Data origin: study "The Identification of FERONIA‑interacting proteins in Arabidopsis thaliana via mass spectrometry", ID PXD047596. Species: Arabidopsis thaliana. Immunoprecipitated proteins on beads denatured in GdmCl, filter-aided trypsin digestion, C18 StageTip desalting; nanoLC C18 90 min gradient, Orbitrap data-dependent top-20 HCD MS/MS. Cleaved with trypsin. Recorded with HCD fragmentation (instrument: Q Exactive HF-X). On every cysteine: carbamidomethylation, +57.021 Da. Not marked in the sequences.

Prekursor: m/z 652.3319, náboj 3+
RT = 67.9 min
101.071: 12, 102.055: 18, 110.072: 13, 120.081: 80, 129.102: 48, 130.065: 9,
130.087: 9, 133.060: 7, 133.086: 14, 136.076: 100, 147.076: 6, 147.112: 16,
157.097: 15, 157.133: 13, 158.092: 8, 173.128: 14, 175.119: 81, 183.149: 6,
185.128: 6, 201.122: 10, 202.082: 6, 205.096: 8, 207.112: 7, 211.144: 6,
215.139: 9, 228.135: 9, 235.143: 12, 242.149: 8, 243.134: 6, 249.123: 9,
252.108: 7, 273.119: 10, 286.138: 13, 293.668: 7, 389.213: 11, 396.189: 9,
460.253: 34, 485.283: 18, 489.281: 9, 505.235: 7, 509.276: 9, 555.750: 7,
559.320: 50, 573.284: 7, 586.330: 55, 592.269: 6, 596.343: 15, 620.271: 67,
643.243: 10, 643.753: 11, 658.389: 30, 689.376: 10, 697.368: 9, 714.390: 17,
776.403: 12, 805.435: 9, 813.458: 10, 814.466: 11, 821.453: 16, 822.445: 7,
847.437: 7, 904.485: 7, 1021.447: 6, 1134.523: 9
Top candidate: FGEEVKEDSLYVVAVDR
Confidence in the match: 99%
Competing matches: none found
Elemental formula: C87H135N21O30 | Backbone bonds with an ion: 9 of 16 | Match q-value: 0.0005 | Protein: Glutamyl-tRNA reductase-binding protein, chloroplastic (GLUTRBP, Q9LU39) | Position in protein: 157-173 | Taxon: Arabidopsis thaliana | Observed mass: 1953.974 Da | Order taken from the database: F1-G2, E3-V5, K6-S9, V15-D16
Interpreted peaks: 102.055 (imm(E)); 120.081 (imm(F)); 136.076 (imm(Y)); 158.092 (y1-NH3); 173.128 (int SL-CO); 175.119 (y1); 201.122 (int SL); 205.096 (b2); 273.119 (y2-NH3); 286.138 (int AVD); 389.213 (y3); 460.253 (y4); 559.320 (y5); 658.389 (y6); 697.368 (y12 2+); 821.453 (y7); 1021.447 (b9); 1134.523 (b10)